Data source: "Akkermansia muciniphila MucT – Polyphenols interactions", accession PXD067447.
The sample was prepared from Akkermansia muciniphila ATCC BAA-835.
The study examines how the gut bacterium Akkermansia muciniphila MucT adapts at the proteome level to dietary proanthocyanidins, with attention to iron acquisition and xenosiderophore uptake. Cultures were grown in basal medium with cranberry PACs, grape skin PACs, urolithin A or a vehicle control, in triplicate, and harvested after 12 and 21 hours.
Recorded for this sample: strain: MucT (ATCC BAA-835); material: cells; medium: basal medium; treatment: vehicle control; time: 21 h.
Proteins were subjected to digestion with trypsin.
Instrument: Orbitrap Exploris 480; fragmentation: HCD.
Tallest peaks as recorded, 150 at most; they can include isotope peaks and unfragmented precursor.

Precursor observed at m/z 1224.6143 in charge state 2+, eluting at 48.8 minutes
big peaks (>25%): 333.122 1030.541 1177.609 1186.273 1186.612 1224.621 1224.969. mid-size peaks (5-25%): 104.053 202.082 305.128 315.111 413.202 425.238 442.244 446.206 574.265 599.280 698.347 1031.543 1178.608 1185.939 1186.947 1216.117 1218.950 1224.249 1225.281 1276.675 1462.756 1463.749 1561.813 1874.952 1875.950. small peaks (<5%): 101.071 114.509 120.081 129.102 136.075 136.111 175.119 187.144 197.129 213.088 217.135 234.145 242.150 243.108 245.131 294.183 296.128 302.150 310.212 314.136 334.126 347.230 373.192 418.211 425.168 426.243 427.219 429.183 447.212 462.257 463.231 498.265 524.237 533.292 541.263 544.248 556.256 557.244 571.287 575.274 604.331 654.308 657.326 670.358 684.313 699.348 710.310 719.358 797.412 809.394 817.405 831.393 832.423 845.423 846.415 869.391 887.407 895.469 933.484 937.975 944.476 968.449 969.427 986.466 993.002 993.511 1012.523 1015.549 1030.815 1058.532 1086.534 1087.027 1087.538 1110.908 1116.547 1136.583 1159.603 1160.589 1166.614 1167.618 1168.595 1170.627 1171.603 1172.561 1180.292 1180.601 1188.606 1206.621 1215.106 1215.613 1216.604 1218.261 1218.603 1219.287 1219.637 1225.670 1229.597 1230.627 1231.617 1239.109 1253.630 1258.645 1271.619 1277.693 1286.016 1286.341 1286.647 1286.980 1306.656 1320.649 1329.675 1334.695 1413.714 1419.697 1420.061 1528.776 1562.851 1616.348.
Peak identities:
mz,ion
101.071,Imm-Q
104.053,Imm-M
120.081,Imm-F
129.102,y1-H2O
202.082,b2
217.135,int. ML-CO
234.145,y2
242.150,int. LQ
245.131,int. ML
305.128,a3
314.136,int. PSE
315.111,b3-H2O
333.122,b3
334.126,b3 isotope
347.230,y3
373.192,int. MLQ
413.202,int. PSEV
418.211,a4
427.219,int. PTLD
429.183,b4-NH3
446.206,b4
447.212,b4 isotope
462.257,y4
533.292,y5
556.256,b5-H2O
557.244,b5-NH3
574.265,b5
575.274,b5 isotope
599.280,int. PSEVW
604.331,y6
698.347,int. PSEVWV
699.348,int. PSEVWV isotope
719.358,y7
869.391,b8-H2O
933.484,y9
937.975,y17++
968.449,b9-H2O
969.427,b9-NH3
986.466,b9
993.002,y18-H2O++
993.511,y18-H2O++ isotope
1012.523,y10-H2O
1030.541,y10
1031.543,y10 isotope
1159.603,y11-H2O
1160.589,y11-NH3
1177.609,y11
1178.608,y11 isotope
1215.613,precursor-H2O++
1216.117,precursor-H2O++ isotope
1271.619,b11
1276.675,y12
1462.756,y13
1463.749,y13 isotope
1561.813,y14
1874.952,y17
1875.950,y17 isotope
Peptide candidates:
  NSMLQPSEVWVFPTLDAADISK (0.99)
Formula: C110H170N26O35S
Monoisotopic mass: 2447.2043 Da
Cleavages seen: 16 of 21
Precursor neutral mass: 2447.214 Da